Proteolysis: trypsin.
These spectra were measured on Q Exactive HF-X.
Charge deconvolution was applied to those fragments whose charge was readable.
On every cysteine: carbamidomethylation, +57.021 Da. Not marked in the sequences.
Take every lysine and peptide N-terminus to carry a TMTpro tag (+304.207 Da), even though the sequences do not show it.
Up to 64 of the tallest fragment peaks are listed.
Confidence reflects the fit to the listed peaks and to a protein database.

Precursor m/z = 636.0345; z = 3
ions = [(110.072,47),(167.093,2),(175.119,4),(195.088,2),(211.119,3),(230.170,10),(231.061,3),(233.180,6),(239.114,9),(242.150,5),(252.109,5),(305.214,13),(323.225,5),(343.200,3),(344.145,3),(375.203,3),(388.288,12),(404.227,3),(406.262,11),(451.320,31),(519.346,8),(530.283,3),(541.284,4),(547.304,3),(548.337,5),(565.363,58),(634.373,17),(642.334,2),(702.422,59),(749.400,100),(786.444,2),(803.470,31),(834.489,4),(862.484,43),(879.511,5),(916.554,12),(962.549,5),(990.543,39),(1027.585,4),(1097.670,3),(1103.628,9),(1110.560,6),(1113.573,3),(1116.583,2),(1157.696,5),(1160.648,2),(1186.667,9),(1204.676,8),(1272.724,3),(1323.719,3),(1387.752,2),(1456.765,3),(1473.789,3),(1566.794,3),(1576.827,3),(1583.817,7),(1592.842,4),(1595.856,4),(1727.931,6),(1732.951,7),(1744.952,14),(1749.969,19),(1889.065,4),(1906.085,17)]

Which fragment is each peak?
110.072: immonium H, 211.119: TH-CO internal, 231.061: DD internal, 239.114: TH internal, 242.150: LQ internal, 252.109: HN internal, 305.214: tag ion, 343.200: y3-NH3++, 344.145: LDD internal, 406.262: b1+, 451.320: y1+, 519.346: b2+, 548.337: y2-NH3+, 565.363: y2+, 634.373: b3+, 702.422: y3+, 749.400: b4+, 786.444: y4-NH3+, 803.470: y4+, 834.489: a5+, 862.484: b5+, 916.554: y5+, 962.549: a6+, 990.543: b6+, 1027.585: y6-NH3+, 1103.628: b7+, 1157.696: y7+, 1186.667: b8-H2O+, 1204.676: b8+, 1272.724: y8+, 1323.719: b9-H2O+, 1387.752: y9+, 1906.085: precursor+

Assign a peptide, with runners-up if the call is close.
TLDDLQLTHNK [almost certain]

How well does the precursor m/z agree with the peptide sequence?
The expected m/z is 636.0345, making the error 0.0 ppm.

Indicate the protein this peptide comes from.
Lumican (LUM, A0A9F2WFY0), residues 143 to 153.

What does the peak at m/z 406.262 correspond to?
m/z 406.262 is labelled b1+, which refers to the first residue (T), charge 1+.